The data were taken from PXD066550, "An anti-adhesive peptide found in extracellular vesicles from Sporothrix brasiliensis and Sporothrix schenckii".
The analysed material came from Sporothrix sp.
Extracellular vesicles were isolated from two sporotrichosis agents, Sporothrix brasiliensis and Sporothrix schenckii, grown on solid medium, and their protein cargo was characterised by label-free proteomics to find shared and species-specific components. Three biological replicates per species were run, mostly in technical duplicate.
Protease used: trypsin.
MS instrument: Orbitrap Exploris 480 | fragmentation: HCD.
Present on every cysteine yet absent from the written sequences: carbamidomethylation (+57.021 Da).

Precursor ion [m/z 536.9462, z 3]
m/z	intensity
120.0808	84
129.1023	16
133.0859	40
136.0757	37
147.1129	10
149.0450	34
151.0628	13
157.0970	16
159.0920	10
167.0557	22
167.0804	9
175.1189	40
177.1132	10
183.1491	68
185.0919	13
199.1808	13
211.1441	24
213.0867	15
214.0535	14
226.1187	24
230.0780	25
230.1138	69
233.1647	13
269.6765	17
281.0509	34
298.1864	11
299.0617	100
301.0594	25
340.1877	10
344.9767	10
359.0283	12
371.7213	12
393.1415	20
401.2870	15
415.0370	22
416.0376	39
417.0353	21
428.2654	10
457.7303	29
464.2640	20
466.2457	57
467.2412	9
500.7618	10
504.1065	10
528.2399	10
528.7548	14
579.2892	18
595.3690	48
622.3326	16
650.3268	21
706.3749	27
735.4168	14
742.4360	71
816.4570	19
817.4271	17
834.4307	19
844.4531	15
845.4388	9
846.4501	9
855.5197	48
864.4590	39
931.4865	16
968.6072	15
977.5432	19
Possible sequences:
* TM(+15.99)DNYLLFGHLLR: very high, 99%
PTMs: oxidation on M2
Molecular formula: C73H113N19O20S
Calculated monoisotopic mass: 1607.8130 Da
Mass error: +2.3 ppm
Bonds covered: 7 of 12
Measured neutral mass: 1607.817 Da
Stretches of unproven order: T1-Y5
Assignments: 120.0808 (imm F), 136.0757 (imm Y), 175.1189 (y1), 185.0919 (b2-CH4SO), 269.6765 (y4^2), 298.1864 (y5^2), 371.7213 (y6^2), 393.1415 (internal DNY), 401.2870 (y3), 428.2654 (y7^2), 595.3690 (y5), 742.4360 (y6), 855.5197 (y7), 968.6072 (y8)